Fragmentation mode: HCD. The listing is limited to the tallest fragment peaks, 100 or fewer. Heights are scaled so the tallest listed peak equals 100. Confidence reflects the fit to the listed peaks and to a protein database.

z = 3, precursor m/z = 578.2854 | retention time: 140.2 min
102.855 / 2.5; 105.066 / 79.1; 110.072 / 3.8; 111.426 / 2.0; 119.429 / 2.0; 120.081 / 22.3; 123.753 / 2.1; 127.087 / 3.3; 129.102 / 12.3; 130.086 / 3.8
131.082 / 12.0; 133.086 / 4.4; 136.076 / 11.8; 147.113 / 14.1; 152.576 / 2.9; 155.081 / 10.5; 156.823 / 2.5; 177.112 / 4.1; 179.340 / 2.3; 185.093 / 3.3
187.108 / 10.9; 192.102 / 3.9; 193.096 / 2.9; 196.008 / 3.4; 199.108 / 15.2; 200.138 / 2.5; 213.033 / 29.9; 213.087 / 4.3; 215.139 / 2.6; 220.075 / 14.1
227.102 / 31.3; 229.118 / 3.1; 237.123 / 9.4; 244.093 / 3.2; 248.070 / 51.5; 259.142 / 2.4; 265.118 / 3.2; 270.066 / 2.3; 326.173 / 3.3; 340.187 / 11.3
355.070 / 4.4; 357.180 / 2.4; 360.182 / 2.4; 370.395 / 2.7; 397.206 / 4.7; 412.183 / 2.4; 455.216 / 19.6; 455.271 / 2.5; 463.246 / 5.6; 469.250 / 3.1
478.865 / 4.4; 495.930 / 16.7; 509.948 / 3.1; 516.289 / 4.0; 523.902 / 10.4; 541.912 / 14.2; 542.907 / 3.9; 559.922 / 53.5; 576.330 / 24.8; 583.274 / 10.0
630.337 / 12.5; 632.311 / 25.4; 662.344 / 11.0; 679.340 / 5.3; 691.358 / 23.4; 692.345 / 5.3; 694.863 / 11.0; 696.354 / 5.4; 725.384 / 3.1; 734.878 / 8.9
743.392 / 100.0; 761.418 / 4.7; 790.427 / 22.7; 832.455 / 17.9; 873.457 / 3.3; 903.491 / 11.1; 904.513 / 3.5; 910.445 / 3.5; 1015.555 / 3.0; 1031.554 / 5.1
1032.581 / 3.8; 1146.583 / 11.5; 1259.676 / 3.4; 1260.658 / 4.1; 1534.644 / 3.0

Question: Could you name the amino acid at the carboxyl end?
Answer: The residue is lysine (K).

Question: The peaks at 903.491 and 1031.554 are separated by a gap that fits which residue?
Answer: They sit 128.063 apart, and that matches glutamine (Q) (residue mass 128.059).

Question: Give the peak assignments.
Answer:
y1-H2O	129.102
y1-NH3	130.086
y1	147.113
a2	220.075
b2	248.070
internal-PEL	340.187
internal-LDQ	357.180
internal-PELD	455.216
y3	463.246
y12+++	495.930
y8++	516.289
y4	576.330
internal-PELDQ	583.274
y10++	630.337
y5	691.358
y11++	694.863
internal-PELDQL	696.354
y12-NH3++	734.878
y12++	743.392
y6	790.427
y7	903.491
y8	1031.554
y9	1146.583
y10	1259.676

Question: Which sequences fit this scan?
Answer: SC(cam)PELDQLVDIC(cam)RK [0.99]